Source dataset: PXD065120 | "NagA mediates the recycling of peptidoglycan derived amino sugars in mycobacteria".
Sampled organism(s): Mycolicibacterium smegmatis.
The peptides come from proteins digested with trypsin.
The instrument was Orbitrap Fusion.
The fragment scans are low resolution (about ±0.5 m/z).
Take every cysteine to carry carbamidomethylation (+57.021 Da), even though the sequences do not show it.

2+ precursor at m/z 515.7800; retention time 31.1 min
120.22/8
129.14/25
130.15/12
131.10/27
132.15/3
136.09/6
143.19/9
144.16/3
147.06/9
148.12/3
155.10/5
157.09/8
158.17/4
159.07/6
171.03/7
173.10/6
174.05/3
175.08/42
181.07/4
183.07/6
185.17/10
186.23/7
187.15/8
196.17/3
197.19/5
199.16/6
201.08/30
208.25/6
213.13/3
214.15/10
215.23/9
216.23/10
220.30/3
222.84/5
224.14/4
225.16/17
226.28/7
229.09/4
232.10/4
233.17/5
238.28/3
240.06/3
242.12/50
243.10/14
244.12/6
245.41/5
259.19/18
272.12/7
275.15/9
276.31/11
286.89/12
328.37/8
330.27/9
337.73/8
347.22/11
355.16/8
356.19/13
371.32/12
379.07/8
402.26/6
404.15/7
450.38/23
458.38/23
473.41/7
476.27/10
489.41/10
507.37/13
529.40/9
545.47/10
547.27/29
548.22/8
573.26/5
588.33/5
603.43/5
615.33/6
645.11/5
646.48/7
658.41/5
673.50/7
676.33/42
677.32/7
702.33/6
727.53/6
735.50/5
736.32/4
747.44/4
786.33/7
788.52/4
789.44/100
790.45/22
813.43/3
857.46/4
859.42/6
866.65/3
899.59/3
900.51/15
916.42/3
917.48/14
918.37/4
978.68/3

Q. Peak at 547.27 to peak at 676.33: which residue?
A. The spacing comes out at 129.06. That corresponds to glutamate (E), residue mass 129.04.

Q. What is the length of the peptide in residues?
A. The peptide is 9 residues long.

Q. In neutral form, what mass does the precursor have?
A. 1029.545 Da, found by subtracting 1.00728 from the m/z and multiplying the difference by 2.

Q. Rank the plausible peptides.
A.
* IQLEAEATR: 99%

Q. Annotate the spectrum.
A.
y1-H2O: 157.09
y1: 175.08
a2: 214.15
b2-H2O: 224.14
b2-NH3: 225.16
b2: 242.12
y2-NH3: 259.19
y2: 276.31
y3: 347.22
b3: 355.16
y4: 476.27
y5: 547.27
y5 isotope: 548.22
y6-H2O: 658.41
y6: 676.33
y6 isotope: 677.32
y7: 789.44
y7 isotope: 790.45
y8: 917.48
y8 isotope: 918.37